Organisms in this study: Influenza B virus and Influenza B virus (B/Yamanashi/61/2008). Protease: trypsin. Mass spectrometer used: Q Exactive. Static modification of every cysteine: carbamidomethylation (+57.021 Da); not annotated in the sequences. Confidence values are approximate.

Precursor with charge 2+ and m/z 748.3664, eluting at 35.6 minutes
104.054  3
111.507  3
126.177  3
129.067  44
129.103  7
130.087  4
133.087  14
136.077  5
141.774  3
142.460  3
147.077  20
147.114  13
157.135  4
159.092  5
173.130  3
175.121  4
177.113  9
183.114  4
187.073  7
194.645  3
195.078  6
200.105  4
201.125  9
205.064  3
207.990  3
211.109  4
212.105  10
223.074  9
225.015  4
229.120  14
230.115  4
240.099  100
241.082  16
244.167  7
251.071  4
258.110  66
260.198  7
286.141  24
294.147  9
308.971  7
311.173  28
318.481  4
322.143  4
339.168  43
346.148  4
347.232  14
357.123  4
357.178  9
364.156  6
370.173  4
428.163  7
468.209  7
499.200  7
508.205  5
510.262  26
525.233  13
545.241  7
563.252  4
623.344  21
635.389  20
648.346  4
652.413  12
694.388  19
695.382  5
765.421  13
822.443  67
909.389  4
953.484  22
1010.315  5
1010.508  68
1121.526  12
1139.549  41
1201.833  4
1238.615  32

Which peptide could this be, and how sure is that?
EQVEGMGASLM(+15.99)SIK (confidence 0.99)

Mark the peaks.
y1 147.11 | y2 260.20 | y3 347.23 | y6 694.39 | y7 765.42 | y8 822.44 | y9 953.48 | y10 1010.51 | y11 1139.55 | y12 1238.62 | b2 258.11 | b3 357.18 | y1-H2O 129.10 | y1-NH3 130.09 | b2-H2O 240.10 | b2-NH3 241.08 | b3-H2O 339.17 | b4-H2O 468.21 | b5-H2O 525.23 | a2 230.12 | internal GA 129.07 | internal SL-CO 173.13 | internal SL-H2O 183.11 | internal EG 187.07 | internal SL 201.13 | internal VE-H2O 211.11 | internal VE 229.12 | internal VEG 286.14 | imm. M 104.05

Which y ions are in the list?
y1, y2, y3, y6, y7, y8, y9, y10, y11 and y12.

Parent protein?
Nucleoprotein (NP, A0A2Z5DV63, Influenza B), residues 425 to 438.